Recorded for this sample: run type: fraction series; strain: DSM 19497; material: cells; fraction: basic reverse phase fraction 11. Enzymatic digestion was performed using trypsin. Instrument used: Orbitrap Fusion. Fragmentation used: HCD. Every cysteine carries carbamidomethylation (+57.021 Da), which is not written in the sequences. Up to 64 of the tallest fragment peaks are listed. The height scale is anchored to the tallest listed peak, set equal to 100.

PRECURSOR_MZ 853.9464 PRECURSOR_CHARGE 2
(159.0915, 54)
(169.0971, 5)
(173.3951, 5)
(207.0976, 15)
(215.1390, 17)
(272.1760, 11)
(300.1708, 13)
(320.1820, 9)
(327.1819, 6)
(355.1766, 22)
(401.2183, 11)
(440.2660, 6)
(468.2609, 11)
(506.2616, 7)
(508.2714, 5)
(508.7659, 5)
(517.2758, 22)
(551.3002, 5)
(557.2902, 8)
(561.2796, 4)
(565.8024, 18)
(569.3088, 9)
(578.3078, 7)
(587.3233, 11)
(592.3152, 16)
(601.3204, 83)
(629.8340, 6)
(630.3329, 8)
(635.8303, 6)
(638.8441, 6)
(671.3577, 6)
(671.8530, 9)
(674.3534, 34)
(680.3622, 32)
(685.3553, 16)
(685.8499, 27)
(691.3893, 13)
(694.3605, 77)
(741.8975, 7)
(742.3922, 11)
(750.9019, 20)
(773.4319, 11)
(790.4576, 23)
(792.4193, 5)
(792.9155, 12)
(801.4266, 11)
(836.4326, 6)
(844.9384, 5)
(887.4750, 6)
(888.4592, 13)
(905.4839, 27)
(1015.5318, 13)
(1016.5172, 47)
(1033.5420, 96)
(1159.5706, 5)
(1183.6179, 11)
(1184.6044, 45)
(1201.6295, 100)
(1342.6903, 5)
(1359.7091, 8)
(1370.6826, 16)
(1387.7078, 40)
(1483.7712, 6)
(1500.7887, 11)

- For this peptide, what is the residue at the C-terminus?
  Serine, symbol S.

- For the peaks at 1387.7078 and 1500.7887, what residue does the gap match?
  Delta = 113.0809; match: leucine or isoleucine (L/I) (residue mass 113.0841).

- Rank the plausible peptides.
  QALQHLVDQPAWITS
Confidence in the match: very strong, 99%
Not ruled out: none close

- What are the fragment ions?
  imm(W) 159.0915; PA internal 169.0971; y2 207.0976; IT internal 215.1390; WI-CO internal 272.1760; WI internal 300.1708; y3 320.1820; PAW internal 355.1766; WIT internal 401.2183; PAWI internal 468.2609; y4 506.2616; b9-H2O²⁺ 508.2714; b9-NH3²⁺ 508.7659; b9²⁺ 517.2758; b10-NH3²⁺ 557.2902; b5-NH3 561.2796; b10²⁺ 565.8024; PAWIT internal 569.3088; b5 578.3078; b11-H2O²⁺ 592.3152; b11²⁺ 601.3204; y6 674.3534; b12-H2O²⁺ 685.3553; b12-NH3²⁺ 685.8499; b6 691.3893; b12²⁺ 694.3605; b13-H2O²⁺ 741.8975; b13-NH3²⁺ 742.3922; b13²⁺ 750.9019; b7-NH3 773.4319; b7 790.4576; b14-H2O²⁺ 792.4193; b14-NH3²⁺ 792.9155; b14²⁺ 801.4266; parent-H2O²⁺ 844.9384; b8-H2O 887.4750; b8-NH3 888.4592; b8 905.4839; b9-H2O 1015.5318; b9 1033.5420; b11-H2O 1183.6179; b11-NH3 1184.6044; b11 1201.6295; a12 1359.7091; b12-NH3 1370.6826; b12 1387.7078; b13-NH3 1483.7712; b13 1500.7887

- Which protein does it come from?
  Periplasmic oligopeptide-binding protein (oppA, A0A0D8FXN5), residues 373 to 387.

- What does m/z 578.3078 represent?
  The signal at m/z 578.3078 corresponds to b5, namely the first 5 residues (QALQH), charge 1+.

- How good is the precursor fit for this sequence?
  m/z (calc) = 853.9467; error = -0.3 ppm.